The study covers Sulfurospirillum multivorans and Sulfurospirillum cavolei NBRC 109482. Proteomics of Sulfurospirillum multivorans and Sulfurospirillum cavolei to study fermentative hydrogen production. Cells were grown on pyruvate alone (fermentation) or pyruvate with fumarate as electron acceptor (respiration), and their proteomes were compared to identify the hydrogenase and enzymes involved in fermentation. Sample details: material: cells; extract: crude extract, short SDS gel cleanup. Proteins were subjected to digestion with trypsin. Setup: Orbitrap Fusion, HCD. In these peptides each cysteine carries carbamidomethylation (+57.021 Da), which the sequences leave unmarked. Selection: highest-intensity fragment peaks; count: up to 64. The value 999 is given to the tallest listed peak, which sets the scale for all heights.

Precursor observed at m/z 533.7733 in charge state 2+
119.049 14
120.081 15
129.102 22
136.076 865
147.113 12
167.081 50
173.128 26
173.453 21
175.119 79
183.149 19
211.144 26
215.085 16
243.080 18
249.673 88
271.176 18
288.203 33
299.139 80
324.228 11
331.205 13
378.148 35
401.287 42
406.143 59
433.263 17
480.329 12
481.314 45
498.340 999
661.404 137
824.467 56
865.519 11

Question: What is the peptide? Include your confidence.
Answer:
- (pyro)-QMYYPLLR - almost certain, 99%

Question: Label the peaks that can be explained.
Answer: 136.08 imm. Y, 175.12 y1, 183.15 int(PL-CO), 211.14 int(PL), 215.09 a2, 243.08 b2, 249.67 y4++, 271.18 y2-NH3, 288.20 y2, 324.23 int(PLL), 331.21 y5++, 378.15 a3, 401.29 y3, 406.14 b3, 480.33 y4-H2O, 481.31 y4-NH3, 498.34 y4, 661.40 y5, 824.47 y6

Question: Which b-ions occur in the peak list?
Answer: b2 and b3.